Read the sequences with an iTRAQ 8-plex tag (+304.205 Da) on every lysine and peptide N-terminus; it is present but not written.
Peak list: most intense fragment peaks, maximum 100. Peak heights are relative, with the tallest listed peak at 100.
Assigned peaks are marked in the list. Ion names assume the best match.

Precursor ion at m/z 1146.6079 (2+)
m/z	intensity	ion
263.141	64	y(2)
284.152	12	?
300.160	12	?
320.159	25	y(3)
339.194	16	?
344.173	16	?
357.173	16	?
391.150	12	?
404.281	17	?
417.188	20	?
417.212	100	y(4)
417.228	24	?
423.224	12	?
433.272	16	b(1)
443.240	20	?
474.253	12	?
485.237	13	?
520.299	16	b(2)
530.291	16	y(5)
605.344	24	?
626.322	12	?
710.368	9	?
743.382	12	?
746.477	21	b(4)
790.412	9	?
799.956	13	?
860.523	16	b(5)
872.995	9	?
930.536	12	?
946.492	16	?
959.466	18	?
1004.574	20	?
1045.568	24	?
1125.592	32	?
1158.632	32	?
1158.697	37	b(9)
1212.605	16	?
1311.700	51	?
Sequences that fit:
* QSLINAGGIIEQSFLPGPF	0.99
PTMs: only the fixed ones; Monoisotopic mass: 2291.2468 Da; Explained intensity: 38%; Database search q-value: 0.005; Protein match: Lipoxygenase (Ahy_A09g045487, A0A445BMH5); Residues: 573-591; Taxon: Arachis hypogaea; Stretches of unproven order: A6-I9, I10-F14, P18-F19

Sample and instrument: Organism of origin: Arachis hypogaea. Digest: trypsin. Run on TripleTOF 5600.